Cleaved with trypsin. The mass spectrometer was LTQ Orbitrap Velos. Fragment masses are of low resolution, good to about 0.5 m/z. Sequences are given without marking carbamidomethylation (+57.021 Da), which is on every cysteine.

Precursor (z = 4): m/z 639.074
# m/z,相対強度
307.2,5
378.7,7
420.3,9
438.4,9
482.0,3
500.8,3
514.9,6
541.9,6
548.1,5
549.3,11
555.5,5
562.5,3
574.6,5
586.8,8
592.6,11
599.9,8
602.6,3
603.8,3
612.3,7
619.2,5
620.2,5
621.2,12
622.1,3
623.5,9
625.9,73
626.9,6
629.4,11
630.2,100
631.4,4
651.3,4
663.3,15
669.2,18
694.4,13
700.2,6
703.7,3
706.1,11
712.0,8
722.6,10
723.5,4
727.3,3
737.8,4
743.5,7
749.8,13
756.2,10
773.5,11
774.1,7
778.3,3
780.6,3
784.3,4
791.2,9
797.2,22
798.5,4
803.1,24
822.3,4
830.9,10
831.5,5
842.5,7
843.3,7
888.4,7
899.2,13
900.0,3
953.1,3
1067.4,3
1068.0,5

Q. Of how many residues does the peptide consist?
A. 23 residues long.

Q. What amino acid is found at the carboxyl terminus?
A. The residue is lysine (K).

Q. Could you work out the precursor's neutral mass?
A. Taking the proton mass 1.00728 off the m/z and then multiplying by 4 gives 2552.267 Da.

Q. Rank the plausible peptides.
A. GQVAKKEDLISAFGTDDQTEICK
Match confidence: secure, 99%

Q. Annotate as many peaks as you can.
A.
| m/z | ion |
|---|---|
| 307.2 | y2 |
| 420.3 | y3 |
| 549.3 | y4 |
| 778.3 | y6 |
| 621.2 | b12++ |
| 694.4 | b13++ |
| 773.5 | b15++ |
| 830.9 | b16++ |
| 669.2 | b19+++ |
| 749.8 | b21+++ |
| 803.1 | b22+++ |